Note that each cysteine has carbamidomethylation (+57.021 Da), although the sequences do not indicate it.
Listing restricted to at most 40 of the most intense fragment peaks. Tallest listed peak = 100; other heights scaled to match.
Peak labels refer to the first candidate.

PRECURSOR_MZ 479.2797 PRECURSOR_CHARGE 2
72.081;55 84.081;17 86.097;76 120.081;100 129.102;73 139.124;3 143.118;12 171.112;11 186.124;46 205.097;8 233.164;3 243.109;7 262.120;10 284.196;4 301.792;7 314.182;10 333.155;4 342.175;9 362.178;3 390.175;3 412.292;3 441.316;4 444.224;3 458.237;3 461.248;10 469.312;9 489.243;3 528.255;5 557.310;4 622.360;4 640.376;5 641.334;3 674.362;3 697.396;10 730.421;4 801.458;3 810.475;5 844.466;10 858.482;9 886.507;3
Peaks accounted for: 72.081 [immonium V], 84.081 [immonium K-NH3], 86.097 [immonium L/I], 262.120 [y2], 390.175 [y3], 441.316 [a4], 469.312 [b4], 489.243 [y4]
Match: KQVLVQWG, highly likely
Modified residues: none
Theoretical neutral mass: 956.5444 Da
Matched intensity: 31%
Bond coverage: 3 of 7
Protein: RING-type E3 ubiquitin transferase (SMACR_03645, A0A8S8ZZW9)
Residues: 831-838
Species: Sordaria macrospora
Neutral mass: 956.545 Da

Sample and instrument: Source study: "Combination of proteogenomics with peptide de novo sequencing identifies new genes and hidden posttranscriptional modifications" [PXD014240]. Biological source: Sordaria macrospora. Sample details: strain: R19027 (wild type); genotype: wild type; genome: PRJNA391581; material: mycelium; time: 7 days; medium: BMM liquid medium; method: trypsin digestion, pH 8. Digestion of the proteins employed trypsin.